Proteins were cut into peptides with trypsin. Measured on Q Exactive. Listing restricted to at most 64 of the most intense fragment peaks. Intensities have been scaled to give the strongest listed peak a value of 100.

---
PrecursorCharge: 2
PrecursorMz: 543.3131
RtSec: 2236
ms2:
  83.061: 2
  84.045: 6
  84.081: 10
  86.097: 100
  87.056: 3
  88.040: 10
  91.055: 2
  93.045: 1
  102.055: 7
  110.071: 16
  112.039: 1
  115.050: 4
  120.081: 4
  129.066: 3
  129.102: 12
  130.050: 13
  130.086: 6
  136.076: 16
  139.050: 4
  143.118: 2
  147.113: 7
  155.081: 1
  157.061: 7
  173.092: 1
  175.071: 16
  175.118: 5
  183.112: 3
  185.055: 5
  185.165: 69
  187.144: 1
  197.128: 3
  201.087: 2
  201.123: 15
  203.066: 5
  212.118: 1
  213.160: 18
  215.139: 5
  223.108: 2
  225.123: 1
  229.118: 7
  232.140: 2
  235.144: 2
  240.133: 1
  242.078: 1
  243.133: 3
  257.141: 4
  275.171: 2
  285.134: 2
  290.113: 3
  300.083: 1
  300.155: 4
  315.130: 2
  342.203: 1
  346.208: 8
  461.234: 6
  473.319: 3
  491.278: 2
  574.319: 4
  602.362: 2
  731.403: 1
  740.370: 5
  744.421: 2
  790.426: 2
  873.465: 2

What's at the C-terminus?
The residue is lysine (K).

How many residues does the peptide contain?
11 residues in total.

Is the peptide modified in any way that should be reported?
None to report.

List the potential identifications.
IVEAVIDAGAK (0.99)

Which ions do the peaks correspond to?
86.097 = immonium L/I | 185.165 = a2 | 213.160 = b2 | 201.123 = y2-NH3 | 129.102 = y1-H2O | 84.081 = immonium K-NH3 | 88.040 = immonium D | 346.208 = y4 | 102.055 = immonium E | 147.113 = y1 | 229.118 = VE internal | 84.045 = immonium E-H2O | 461.234 = y5 | 130.086 = y1-NH3 | 300.155 = VEA internal | 574.319 = y6 | 129.066 = AG internal | 275.171 = y3 | 744.421 = y8 | 201.087 = EA internal | 873.465 = y9 | 315.130 = DAGA internal | 173.092 = EA-CO internal | 342.203 = b3

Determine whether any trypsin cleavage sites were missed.
The peptide contains none.

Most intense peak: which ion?
m/z 86.097 is identified as immonium L/I, representing the immonium ion of leucine or isoleucine.

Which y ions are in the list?
y1, y3, y4, y5, y6, y8 and y9.

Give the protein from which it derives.
2-isopropylmalate synthase (leuA, A0A0B6AII9), residues 153 to 163.